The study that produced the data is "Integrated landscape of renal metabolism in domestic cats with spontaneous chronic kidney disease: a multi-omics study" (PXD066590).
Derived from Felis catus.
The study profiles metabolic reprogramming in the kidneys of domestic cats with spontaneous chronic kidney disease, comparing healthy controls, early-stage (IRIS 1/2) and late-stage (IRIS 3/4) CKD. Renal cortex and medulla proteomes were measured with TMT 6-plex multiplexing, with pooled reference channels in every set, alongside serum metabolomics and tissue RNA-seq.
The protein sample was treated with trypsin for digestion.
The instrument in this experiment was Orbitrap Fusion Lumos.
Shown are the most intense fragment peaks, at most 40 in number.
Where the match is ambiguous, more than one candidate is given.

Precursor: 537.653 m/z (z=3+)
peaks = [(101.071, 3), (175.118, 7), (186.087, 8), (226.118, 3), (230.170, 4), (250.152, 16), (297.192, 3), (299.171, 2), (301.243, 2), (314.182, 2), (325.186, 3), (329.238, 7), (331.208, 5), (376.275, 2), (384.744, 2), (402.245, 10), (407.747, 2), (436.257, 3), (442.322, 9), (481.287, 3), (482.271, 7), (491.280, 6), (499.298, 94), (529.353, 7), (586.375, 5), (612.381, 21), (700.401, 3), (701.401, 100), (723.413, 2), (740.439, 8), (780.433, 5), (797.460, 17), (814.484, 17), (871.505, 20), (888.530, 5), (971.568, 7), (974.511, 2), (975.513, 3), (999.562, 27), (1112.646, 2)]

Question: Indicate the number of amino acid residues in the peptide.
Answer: Length: 14 residues.

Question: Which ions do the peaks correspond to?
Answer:
immonium Q	101.07
y1	175.12
internal GQ	186.09
internal PAG	226.12
cleaved tag	230.17
y5++	250.15
internal LGQ	299.17
a1	301.24
y3-NH3	314.18
internal PAGV	325.19
b1	329.24
y3	331.21
y4	402.25
b2	442.32
y5-NH3	482.27
y5	499.30
b3	529.35
b4	586.38
y6	612.38
b5	701.40
y7-NH3	723.41
y7	740.44
y8-NH3	780.43
y8	797.46
b6	814.48
b7	871.51
a8	971.57
b8	999.56
b9	1112.65

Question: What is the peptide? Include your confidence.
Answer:
1) [+229.1629]-VLSGDLGQLPAGVR, probability 0.99

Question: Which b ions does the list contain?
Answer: b1, b2, b3, b4, b5, b6, b7, b8 and b9.

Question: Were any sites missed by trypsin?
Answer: No missed cleavages.

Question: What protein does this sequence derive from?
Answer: phosphoenolpyruvate carboxykinase (GTP) (PCK2, A0ABI7ZXR9), residues 32 to 45.